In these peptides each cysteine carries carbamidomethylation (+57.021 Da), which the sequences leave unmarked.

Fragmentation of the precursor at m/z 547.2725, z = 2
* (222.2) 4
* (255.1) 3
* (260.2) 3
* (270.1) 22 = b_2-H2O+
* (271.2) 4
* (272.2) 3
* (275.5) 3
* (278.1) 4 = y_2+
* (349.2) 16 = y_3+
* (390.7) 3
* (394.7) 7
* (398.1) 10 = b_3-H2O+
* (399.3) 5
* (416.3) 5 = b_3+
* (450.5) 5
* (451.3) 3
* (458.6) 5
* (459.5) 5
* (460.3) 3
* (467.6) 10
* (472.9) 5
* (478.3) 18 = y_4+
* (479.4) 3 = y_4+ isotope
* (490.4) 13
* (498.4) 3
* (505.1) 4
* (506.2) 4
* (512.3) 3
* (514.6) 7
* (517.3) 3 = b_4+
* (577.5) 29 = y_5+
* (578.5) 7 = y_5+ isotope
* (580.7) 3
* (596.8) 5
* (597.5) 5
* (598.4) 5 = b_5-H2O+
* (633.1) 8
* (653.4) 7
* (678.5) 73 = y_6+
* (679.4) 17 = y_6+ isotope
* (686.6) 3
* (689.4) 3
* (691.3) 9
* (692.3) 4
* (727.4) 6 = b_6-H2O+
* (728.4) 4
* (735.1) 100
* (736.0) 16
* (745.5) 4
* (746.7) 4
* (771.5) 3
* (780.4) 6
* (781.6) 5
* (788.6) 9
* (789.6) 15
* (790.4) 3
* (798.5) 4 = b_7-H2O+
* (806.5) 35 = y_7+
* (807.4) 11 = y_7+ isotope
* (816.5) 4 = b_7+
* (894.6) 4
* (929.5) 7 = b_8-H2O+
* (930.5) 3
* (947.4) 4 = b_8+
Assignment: [+27.9949]-MKQTVEAMK
How sure: 0.80
Alternative assignments: MK[+27.9949]QTVEAMK (0.10)
Too few site-determining ions to place the modification firmly.

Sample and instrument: Sample organism: Homo sapiens. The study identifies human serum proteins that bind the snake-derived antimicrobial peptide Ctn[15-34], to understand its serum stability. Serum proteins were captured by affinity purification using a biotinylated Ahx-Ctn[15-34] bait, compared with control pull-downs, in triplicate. The digesting enzyme was trypsin. Peptides were fragmented with CID and the spectra were recorded on LTQ Orbitrap Velos. Fragment masses are of low resolution, good to about 0.5 m/z.